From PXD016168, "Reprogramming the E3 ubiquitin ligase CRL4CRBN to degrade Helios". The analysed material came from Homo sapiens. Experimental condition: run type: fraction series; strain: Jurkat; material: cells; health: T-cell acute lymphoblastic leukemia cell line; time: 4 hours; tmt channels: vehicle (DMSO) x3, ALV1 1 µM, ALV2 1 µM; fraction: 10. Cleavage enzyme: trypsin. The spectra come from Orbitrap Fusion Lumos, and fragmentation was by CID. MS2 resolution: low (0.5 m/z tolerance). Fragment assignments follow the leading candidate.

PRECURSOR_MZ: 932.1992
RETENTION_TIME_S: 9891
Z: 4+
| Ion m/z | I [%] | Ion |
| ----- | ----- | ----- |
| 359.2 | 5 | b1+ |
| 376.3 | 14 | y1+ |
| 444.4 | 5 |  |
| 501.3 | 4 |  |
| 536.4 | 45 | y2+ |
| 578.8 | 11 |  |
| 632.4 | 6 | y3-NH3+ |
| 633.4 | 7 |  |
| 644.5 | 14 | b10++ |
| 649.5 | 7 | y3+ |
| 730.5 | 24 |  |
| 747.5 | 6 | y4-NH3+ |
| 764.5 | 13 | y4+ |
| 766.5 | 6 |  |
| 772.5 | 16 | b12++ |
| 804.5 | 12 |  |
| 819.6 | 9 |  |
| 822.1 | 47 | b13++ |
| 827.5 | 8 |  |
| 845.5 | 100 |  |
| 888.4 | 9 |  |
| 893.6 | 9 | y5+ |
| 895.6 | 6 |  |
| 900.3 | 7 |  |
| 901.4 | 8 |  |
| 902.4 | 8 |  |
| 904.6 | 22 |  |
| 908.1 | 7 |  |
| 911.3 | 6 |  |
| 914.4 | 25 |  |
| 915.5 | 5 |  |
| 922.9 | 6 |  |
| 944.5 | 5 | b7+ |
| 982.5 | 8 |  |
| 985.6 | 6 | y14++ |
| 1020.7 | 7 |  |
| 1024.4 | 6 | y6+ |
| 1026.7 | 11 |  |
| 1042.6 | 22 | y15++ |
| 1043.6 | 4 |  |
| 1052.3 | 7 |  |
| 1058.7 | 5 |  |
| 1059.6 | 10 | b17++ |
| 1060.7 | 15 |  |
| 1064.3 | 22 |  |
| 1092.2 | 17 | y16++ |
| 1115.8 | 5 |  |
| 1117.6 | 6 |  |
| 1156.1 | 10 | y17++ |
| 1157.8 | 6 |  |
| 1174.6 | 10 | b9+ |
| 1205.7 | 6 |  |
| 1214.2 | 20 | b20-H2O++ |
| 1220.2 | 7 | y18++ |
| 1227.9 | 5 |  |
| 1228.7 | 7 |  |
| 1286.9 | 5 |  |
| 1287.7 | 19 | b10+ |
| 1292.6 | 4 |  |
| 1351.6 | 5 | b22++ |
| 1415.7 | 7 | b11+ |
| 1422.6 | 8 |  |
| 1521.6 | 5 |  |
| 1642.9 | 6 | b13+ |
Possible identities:
1) [TMT6plex]-EPSSGQETEIQQVNSNC[Carbamidomethyl]LTLQEMEDLC[Carbamidomethyl]K[TMT6plex] (confidence 0.99)
Calculated monoisotopic mass: 3724.7636 Da | Precursor mass error: +1.1 ppm | Intensity explained: 43% | Bond coverage: 15 of 27 | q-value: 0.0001 | From protein: Probable ATP-dependent RNA helicase DDX60 (DDX60, Q8IY21) | Residues: 283-310 | Organism: Homo sapiens | Residues the ladder does not order: P2-E7, T8-E9, S15-C17, L18-E22